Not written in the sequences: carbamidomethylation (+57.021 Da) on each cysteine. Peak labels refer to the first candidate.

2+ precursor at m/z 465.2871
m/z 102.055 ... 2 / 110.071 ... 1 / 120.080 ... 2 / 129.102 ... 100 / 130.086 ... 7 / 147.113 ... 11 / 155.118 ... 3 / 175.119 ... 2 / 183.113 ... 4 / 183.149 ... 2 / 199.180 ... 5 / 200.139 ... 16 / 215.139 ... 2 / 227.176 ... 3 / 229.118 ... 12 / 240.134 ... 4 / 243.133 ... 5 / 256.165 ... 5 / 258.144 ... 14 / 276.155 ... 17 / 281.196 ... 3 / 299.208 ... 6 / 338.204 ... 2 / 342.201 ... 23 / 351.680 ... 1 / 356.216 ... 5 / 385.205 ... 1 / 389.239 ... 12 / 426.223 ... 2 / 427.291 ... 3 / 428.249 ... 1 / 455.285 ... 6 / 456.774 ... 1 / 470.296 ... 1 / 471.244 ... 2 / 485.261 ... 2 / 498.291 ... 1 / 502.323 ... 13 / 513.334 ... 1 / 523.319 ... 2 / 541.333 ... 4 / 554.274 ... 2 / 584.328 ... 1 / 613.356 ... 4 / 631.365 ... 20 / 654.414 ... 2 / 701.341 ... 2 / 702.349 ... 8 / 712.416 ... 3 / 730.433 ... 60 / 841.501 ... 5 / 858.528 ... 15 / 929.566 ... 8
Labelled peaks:
| m/z | ion |
|---|---|
| 147.113 | y1 |
| 276.155 | y2 |
| 389.239 | y3 |
| 502.323 | y4 |
| 631.365 | y5 |
| 730.433 | y6 |
| 858.528 | y7 |
| 200.139 | b2 |
| 299.208 | b3 |
| 428.249 | b4 |
| 541.333 | b5 |
| 654.414 | b6 |
| 129.102 | y1-18 |
| 130.086 | y1-17 |
| 258.144 | y2-18 |
| 613.356 | y5-18 |
| 712.416 | y6-18 |
| 841.501 | y7-17 |
| 183.113 | b2-17 |
| 281.196 | b3-18 |
| 523.319 | b5-18 |
| 456.774 | prec-17^2+ |
| 929.566 | prec |
| 199.180 | int(LI-28) |
| 215.139 | int(EL-28) |
| 227.176 | int(LI) |
| 229.118 | int(VE) |
| 243.133 | int(EL) |
| 338.204 | int(ELI-18) |
| 342.201 | int(VEL) |
| 356.216 | int(ELI) |
| 455.285 | int(VELI) |
| 470.296 | int(KVEL) |
| 485.261 | int(ELIE) |
| 102.055 | Imm-E |
Proposed peptide: AKVELIEK
P(correct): 0.99
Other candidates: nothing close
Modifications: none
Theoretical neutral mass: 928.5593 Da
Precursor error: +0.3 ppm
Explained intensity: 90%
Bonds covered: 7 of 7
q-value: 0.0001

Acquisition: The sample: material: cells. For digestion, trypsin was used. The peptides were measured on Orbitrap Fusion Lumos.